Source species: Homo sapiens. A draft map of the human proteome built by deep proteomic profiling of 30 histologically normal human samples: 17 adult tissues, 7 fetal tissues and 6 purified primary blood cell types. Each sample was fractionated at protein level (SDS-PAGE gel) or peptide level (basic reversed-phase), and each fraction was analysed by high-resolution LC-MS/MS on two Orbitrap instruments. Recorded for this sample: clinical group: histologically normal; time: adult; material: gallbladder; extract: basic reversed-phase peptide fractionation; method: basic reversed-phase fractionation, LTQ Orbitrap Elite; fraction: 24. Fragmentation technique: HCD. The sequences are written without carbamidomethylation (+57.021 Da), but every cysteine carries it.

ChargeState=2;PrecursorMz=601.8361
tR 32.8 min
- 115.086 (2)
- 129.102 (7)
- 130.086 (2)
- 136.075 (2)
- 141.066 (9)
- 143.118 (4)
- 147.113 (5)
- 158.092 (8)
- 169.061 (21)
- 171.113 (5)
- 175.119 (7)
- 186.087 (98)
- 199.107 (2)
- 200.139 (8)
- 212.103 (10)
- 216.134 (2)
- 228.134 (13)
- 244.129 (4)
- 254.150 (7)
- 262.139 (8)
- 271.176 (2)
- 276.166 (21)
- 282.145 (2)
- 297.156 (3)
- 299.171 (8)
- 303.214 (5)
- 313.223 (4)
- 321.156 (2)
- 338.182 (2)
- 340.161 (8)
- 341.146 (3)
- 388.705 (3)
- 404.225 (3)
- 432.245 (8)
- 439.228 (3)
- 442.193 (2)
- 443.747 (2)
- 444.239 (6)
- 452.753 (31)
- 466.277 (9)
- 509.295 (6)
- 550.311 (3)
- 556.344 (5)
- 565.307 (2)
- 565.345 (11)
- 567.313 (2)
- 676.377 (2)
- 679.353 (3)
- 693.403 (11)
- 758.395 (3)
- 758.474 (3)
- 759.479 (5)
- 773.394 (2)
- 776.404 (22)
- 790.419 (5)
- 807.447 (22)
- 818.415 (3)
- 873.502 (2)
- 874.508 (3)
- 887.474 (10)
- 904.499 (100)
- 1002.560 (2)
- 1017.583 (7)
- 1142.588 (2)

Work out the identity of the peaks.
y1-18	129.102
y1-17	130.086
imm Y	136.075
y1	147.113
a2	158.092
b2-17	169.061
b2	186.087
internal NL-28	200.139
internal PN	212.103
internal NL	228.134
a3	271.176
b3-17	282.145
b3	299.171
y2	303.214
internal PNQ	340.161
y6^2	404.225
internal NLPN	439.228
y7-17^2	444.239
y7^2	452.753
y3	466.277
y8^2	509.295
y4	565.345
y5-17	676.377
y5	693.403
internal PNQVYR	758.395
y6-17	790.419
y6	807.447
y7-17	887.474
y7	904.499
y8	1017.583

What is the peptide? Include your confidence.
ANLPNQVYRK
Assignment confidence: 99%
Other possibilities: none in contention

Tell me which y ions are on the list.
y1, y2, y3, y4, y5, y6, y7 and y8.